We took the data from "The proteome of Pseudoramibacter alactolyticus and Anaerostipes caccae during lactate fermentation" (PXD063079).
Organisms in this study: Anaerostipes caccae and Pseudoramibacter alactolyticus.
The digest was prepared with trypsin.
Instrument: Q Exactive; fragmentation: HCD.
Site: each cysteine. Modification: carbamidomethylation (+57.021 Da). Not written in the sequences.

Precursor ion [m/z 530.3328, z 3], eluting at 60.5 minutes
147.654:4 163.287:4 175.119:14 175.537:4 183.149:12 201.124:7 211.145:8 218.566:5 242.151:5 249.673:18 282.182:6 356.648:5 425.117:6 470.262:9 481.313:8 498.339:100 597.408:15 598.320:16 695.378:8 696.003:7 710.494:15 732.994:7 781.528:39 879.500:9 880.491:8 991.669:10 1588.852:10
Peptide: IDLQQPLAIVPILR
Posterior probability: 99%
PTMs: none; Calculated monoisotopic mass: 1587.9712 Da; Mass error: +3.4 ppm; Backbone bonds with an ion: 8 of 13; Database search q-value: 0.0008; From protein: Uracil phosphoribosyltransferase (upp, E6MGQ7); Protein positions: 84-97; Order taken from the database: I1-Q4, P11-L13
Marked peaks:
175.119  y1 +R
498.339  y4 +PIL
249.673  y4²⁺
597.408  y5 +V
710.494  y6 +I
781.528  y7 +A
991.669  y9 +PL
470.262  b4
598.320  b5 +Q
695.378  b6 +P
879.500  b8 +LA
481.313  y4-NH3
201.124  a2
183.149  internal PL-CO
211.145  internal PL
242.151  internal LQ
282.182  internal PLA